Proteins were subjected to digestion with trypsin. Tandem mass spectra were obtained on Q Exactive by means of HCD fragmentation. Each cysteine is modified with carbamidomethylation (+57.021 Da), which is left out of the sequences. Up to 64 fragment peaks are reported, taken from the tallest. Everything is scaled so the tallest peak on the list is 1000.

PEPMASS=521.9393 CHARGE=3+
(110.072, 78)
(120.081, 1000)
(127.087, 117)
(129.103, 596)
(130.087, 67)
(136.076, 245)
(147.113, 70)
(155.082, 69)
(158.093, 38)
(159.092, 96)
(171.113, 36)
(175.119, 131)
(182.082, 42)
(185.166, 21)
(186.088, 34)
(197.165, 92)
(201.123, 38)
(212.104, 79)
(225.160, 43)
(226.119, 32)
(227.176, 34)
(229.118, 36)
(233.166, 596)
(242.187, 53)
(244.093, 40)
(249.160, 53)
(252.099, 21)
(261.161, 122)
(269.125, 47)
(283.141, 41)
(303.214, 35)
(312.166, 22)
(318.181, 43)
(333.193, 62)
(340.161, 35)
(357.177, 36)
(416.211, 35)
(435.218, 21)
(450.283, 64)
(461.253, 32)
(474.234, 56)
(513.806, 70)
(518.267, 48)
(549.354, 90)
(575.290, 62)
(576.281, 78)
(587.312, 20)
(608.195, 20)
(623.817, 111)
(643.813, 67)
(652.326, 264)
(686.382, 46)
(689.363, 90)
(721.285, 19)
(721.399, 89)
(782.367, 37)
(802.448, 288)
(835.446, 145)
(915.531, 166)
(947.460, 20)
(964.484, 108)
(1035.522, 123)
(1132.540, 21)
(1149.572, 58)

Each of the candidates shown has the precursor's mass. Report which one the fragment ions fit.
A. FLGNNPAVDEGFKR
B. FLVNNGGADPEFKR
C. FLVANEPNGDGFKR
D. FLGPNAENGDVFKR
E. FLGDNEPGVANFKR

FLGPNAENGDVFKR, option D.

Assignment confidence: high
Ion assignments:
ion	m/z
immonium F	120.081
GP-CO internal	127.087
GP internal	155.082
y1-NH3	158.093
LG internal	171.113
y1	175.119
NA internal	186.088
PN internal	212.104
a2	233.166
EN internal	244.093
b2	261.161
GPN internal	269.125
PNA internal	283.141
y2	303.214
b3	318.181
GPNA internal	340.161
y11^3	416.211
y12^3	435.218
y3	450.283
y8-NH3^2	474.234
y9^2	518.267
y4	549.354
y10^2	575.290
y11^2	623.817
y12-NH3^2	643.813
y12^2	652.326
y6	721.399
y7	835.446
y8-NH3	947.460
y8	964.484
y9	1035.522
y10-NH3	1132.540
y10	1149.572